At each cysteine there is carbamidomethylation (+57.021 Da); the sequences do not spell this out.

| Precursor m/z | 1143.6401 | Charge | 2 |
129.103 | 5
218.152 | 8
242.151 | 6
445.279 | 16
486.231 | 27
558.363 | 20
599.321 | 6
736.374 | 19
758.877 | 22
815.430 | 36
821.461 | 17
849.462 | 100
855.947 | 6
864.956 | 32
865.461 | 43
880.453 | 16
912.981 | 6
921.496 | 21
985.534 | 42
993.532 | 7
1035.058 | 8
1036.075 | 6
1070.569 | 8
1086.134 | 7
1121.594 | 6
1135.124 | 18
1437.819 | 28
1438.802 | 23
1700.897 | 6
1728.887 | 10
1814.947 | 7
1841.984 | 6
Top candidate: DRVDLHLPGQQQELVIQVAK
Reliability: 0.99
Runners-up: n/a
Molecular formula: C100H168N30O31
Mass error: +7.2 ppm
Share of listed intensity explained: 88%
Cleavages seen: 12 of 19
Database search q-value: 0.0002
Observed mass: 2285.266 Da
Order not shown by the fragments: R2-D4, P8-E13
Annotation: 129.103: y1-H2O; 218.152: y2; 242.151: IQ internal; 445.279: y4; 486.231: b4; 558.363: y5; 599.321: b5; 736.374: b6; 758.877: b13++; 815.430: b14++; 821.461: a7; 849.462: b7; 855.947: b15-H2O++; 864.956: b15++; 865.461: b15++ isotope; 912.981: b16-NH3++; 921.496: b16++; 985.534: b17++; 1035.058: b18++; 1070.569: b19++; 1086.134: y19++; 1135.124: precursor-NH3++; 1437.819: y13; 1728.887: b15; 1841.984: b16

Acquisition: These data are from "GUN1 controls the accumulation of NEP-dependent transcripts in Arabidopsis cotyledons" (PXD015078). This one is from Arabidopsis thaliana. Recorded for this sample: strain: Col-0; genotype: wild type; material: seedlings (cotyledons); treatment: lincomycin; time: 6 days after sowing; extract: soluble protein fraction. Digest: trypsin. For these measurements the instrument was Q Exactive.